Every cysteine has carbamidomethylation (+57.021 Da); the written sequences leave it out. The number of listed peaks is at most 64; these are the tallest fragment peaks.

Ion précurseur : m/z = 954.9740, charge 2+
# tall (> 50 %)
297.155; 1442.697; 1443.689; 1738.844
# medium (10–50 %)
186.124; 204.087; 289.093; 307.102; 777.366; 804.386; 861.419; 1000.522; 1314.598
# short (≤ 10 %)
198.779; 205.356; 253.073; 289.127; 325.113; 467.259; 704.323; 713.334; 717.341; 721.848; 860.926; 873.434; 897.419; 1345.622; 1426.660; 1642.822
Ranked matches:
- VAPAQPSEEGPGRKDENK [60%]
- something unlisted [40%]
Fragment matches: y9 at 1000.522; y12 at 1345.622; y13 at 1442.697; y13^2 at 721.848; y16 at 1738.844; b5 at 467.259; y13-NH3^2 at 713.334; y14-NH3^2 at 777.366; y16-H2O^2 at 860.926; y16-NH3^2 at 861.419; internal PAQ at 297.155; y13 iso1 at 1443.689

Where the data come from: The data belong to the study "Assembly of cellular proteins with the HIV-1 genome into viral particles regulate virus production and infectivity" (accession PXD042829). Sample source (organism): Homo sapiens. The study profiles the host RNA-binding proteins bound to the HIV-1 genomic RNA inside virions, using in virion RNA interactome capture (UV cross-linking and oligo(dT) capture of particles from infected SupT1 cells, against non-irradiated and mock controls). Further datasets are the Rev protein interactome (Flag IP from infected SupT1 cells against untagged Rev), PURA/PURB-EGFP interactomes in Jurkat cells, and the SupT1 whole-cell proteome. The protein sample was treated with trypsin for digestion. The measurements were made on Q Exactive. Charge deconvolution was applied to those fragments whose charge was readable.